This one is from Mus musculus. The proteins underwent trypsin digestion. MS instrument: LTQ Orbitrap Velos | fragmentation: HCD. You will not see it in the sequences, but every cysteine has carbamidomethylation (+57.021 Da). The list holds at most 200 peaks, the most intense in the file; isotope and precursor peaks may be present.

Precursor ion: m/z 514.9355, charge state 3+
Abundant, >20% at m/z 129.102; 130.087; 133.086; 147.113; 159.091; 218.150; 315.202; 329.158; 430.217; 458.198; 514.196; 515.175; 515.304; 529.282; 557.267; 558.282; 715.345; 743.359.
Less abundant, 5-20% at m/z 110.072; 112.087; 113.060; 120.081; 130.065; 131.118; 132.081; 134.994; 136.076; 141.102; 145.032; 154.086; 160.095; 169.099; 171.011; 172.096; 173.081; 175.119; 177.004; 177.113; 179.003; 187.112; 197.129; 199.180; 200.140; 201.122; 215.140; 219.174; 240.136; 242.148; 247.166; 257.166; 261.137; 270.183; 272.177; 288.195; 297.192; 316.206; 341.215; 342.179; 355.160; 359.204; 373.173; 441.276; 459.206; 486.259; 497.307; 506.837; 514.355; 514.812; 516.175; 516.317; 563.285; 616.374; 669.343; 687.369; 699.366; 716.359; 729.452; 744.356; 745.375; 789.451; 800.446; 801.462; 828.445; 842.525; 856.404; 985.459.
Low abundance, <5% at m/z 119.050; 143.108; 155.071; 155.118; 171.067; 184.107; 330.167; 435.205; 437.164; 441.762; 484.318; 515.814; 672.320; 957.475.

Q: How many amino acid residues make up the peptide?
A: It has 13 residues.

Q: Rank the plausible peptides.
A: RGDEVWIEKDPAK [near certain, 99%]

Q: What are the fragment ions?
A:
112.087: immonium R-17
129.102: y1-18
130.087: y1-17
147.113: y1
159.091: immonium W
160.095: immonium W iso1
200.140: y2-18
201.122: y2-17
218.150: y2
297.192: y3-18
315.202: y3
316.206: y3 iso1
329.158: b3
355.160: int(EKD-18)
373.173: int(EKD)
458.198: b4
459.206: b4 iso1
557.267: b5
669.343: y6-18
687.369: y6
743.359: b6
744.356: b6 iso1
800.446: y7
957.475: a8
985.459: b8

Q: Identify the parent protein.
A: Complement C1q subcomponent subunit A (C1qa, P98086), residues 211 to 223.